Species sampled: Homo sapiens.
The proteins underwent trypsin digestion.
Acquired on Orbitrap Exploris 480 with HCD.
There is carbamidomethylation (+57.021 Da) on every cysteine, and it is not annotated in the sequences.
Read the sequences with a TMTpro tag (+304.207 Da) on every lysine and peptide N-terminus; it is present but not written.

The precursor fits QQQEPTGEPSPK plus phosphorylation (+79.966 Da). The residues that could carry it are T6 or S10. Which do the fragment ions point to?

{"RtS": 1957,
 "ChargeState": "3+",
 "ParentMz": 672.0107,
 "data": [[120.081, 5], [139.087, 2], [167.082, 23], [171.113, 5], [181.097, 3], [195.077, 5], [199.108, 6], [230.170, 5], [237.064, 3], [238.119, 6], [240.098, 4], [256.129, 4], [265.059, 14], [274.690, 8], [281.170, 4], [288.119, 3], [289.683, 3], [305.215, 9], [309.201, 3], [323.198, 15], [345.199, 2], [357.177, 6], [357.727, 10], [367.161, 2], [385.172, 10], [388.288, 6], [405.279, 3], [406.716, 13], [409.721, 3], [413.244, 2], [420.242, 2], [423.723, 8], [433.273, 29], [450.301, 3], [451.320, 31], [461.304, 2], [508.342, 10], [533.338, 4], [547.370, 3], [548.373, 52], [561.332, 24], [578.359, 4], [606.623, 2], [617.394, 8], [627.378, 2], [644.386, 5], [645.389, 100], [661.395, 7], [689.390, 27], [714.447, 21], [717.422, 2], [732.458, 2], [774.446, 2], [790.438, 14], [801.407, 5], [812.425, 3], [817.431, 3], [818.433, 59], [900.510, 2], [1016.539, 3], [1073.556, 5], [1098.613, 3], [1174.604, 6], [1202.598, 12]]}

The modification lies on S10, hence QQQEPTGEPS[+79.9663]PK. The evidence from y4(2+) at 406.716, b7 at 1073.556 and b8 at 1202.598 fits S10 and not T6.

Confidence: high, 99%
Marked peaks:
m/z 451.320: y1
m/z 548.373: y2
m/z 274.690: y2(2+)
m/z 812.425: y4
m/z 406.716: y4(2+)
m/z 433.273: b1
m/z 561.332: b2
m/z 689.390: b3
m/z 818.433: b4
m/z 1016.539: b6
m/z 1073.556: b7
m/z 1202.598: b8
m/z 617.394: y3-H3PO4
m/z 309.201: y3-H3PO4(2+)
m/z 714.447: y4-H3PO4
m/z 357.727: y4-H3PO4(2+)
m/z 900.510: y6-H3PO4
m/z 1098.613: y8-H3PO4
m/z 801.407: b4-NH3
m/z 405.279: a1
m/z 533.338: a2
m/z 661.395: a3
m/z 790.438: a4
m/z 1174.604: a8
m/z 171.113: internal PT-CO
m/z 181.097: internal PT-H2O
m/z 199.108: internal PT
m/z 237.064: internal PS[+79.9663]-CO
m/z 238.119: internal PTG-H2O
m/z 256.129: internal PTG
m/z 265.059: internal PS[+79.9663]
m/z 288.119: internal TGE
m/z 385.172: internal EPTG
m/z 305.215: cleaved tag